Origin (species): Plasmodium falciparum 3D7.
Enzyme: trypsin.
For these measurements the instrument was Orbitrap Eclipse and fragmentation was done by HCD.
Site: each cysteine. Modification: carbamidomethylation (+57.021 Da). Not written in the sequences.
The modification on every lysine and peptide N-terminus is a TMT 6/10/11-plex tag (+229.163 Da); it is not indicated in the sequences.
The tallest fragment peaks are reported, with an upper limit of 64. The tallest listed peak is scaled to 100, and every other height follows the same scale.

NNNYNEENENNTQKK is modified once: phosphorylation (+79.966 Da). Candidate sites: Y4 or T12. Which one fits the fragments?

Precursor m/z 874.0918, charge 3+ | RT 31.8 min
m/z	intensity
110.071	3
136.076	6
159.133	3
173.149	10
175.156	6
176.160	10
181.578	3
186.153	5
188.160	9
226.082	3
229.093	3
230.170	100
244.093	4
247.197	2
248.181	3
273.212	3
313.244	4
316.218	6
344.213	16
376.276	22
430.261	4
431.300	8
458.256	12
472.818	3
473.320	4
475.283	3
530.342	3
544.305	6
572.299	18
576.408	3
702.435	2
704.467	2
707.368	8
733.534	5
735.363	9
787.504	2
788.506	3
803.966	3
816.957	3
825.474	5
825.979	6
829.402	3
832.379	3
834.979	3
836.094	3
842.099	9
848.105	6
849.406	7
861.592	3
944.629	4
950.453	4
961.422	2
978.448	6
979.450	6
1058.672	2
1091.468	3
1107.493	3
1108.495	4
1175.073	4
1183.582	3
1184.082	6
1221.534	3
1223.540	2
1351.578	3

b4 at 735.363, b5 at 849.406 and b6 at 978.448 can be matched with the modification on T12, but not with it on Y4. With the modification at T12, the peptide reads NNNYNEENENNT[+79.9663]QKK.

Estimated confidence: near certain
Peak annotations:
230.17 whole tag
376.28 y1
572.30 b3
344.21 b1
458.26 b2
735.36 b4
707.37 a4
431.30 y3++
849.41 b5
136.08 immonium Y
979.45 b6 isotope
544.31 a3
316.22 a1
978.45 b6
733.53 y2
430.26 a2
1108.50 b7 isotope
944.63 y4-H3PO4
950.45 a6
1107.49 b7
472.82 y4-H3PO4++
861.59 y3
832.38 b5-NH3
1221.53 b8
1058.67 y5-H3PO4
961.42 b6-NH3